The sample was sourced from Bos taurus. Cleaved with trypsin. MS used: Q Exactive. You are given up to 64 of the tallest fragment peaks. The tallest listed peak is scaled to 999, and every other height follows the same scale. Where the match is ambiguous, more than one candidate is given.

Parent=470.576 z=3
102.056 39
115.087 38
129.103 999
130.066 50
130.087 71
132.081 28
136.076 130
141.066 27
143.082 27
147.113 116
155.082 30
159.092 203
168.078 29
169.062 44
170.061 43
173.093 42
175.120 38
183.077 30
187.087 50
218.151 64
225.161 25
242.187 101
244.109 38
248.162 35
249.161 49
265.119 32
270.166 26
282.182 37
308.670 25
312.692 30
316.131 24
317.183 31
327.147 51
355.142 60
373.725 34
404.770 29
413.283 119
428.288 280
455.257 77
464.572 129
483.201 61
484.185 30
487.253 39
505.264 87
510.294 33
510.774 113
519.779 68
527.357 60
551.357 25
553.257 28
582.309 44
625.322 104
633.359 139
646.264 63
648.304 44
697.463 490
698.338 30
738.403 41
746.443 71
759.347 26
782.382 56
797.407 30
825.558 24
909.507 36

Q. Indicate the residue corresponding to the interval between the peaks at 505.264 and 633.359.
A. The observed gap, 128.095, agrees with the residue mass of lysine (K), 128.095.

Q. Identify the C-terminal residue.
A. It is lysine (K).

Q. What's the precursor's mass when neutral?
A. Using (m/z − 1.00728) × 3, the mass is 1408.706 Da.

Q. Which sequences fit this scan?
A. QGWEYLKEQTK 0.99

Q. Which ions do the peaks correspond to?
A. 147.113 (y1); 248.162 (y2); 505.264 (y4); 633.359 (y5); 317.183 (y5²⁺); 746.443 (y6); 373.725 (y6²⁺); 909.507 (y7); 455.257 (y7²⁺); 519.779 (y8²⁺); 129.103 (y1-H2O); 130.087 (y1-NH3); 487.253 (y4-H2O); 308.670 (y5-NH3²⁺); 510.774 (y8-H2O²⁺); 168.078 (b2-H2O); 169.062 (b2-NH3); 355.142 (b3-NH3); 483.201 (b4-H2O); 484.185 (b4-NH3); 646.264 (b5-H2O); 759.347 (b6-H2O); 464.572 (precursor-H2O³⁺); 102.056 (imm(E)); 136.076 (imm(Y)); 159.092 (imm(W))